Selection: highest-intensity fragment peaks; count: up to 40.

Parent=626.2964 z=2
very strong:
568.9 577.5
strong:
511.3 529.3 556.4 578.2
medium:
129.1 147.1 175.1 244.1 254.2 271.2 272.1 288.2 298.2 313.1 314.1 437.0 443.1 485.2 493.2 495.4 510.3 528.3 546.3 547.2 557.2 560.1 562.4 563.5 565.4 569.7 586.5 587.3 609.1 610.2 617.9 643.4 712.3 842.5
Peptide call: RRES[+79.9663]PEELR, almost certain
PTMs: phosphorylation on S4
Elemental formula: C47H83N18O20P
Precursor error: +1.1 ppm
Cleavages seen: 5 of 8
Measured neutral mass: 1250.578 Da
Stretches of unproven order: E3-S4
What each peak is:
a1: 129.1
y1: 175.1
y2-NH3: 271.2
y2: 288.2
b2: 313.1
b4-H3PO4: 511.3
y4-H2O: 528.3
y4-NH3: 529.3
y4: 546.3
p-H3PO4++: 577.5
b4: 609.1
b4 13C: 610.2
y5: 643.4
y6-H3PO4: 712.3

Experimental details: Organism of origin: Mus musculus. MS instrument: Orbitrap Fusion Lumos. Fragment m/z values are accurate only to about 0.5.